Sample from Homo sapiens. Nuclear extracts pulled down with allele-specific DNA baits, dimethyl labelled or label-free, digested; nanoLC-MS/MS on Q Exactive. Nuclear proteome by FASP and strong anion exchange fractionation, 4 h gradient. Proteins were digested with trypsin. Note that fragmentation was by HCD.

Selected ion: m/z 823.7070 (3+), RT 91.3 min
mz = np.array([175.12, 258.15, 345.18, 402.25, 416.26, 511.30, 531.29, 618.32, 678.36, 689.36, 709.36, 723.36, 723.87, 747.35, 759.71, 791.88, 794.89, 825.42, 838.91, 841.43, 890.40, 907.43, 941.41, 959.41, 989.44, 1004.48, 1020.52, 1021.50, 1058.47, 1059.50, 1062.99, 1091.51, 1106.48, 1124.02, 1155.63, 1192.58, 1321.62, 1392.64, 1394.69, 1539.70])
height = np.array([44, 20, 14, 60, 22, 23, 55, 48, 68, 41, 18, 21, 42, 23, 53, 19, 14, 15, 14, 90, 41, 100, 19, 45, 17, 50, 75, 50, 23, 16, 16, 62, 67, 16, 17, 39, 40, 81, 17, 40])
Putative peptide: TGVSFGDEHFAETSYYFEGGLR (prob. 0.99)
Modifications: none | Calculated mass: 2468.0921 Da | Precursor mass error: +2.9 ppm | Intensity explained: 50% | Backbone bonds with an ion: 14 of 21
Peaks accounted for: [(841.43, "y(7)"), (1392.64, "y(12)"), (678.36, "y(6)"), (1106.48, "y(19) 2+"), (1091.51, "y(9)"), (402.25, "y(4)"), (531.29, "y(5)"), (1004.48, "y(8)"), (175.12, "y(1)"), (1321.62, "y(11)"), (1539.70, "y(13)"), (1192.58, "y(10)"), (258.15, "b(3)"), (989.44, "y(17) 2+"), (1062.99, "y(18) 2+"), (345.18, "b(4)")]